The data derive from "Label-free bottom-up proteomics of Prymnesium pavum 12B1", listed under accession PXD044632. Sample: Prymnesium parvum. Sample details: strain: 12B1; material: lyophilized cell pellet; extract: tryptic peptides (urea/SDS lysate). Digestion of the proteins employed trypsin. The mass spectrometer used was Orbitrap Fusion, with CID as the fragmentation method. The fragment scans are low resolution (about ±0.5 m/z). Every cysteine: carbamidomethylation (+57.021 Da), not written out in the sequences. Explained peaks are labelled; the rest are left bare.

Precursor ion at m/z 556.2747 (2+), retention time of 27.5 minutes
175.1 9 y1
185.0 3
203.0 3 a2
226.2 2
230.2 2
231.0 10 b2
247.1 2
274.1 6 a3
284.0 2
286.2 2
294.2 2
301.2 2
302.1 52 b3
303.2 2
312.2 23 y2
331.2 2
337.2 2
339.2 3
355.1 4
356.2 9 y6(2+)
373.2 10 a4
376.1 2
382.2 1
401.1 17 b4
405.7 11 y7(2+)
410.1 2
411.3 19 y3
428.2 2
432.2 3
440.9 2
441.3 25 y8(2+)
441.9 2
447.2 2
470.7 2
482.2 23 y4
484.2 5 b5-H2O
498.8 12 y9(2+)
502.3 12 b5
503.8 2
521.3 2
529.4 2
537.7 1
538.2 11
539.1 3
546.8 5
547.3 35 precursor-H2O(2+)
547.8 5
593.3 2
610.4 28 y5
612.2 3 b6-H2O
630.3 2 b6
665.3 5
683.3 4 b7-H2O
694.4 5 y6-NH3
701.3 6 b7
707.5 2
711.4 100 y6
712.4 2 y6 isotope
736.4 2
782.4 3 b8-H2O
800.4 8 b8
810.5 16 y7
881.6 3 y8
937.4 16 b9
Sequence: DDAVTQAVHR - almost certain
Mods: none
Precursor error: -6.2 ppm
Bonds covered: 9 of 9
Stretches of unproven order: none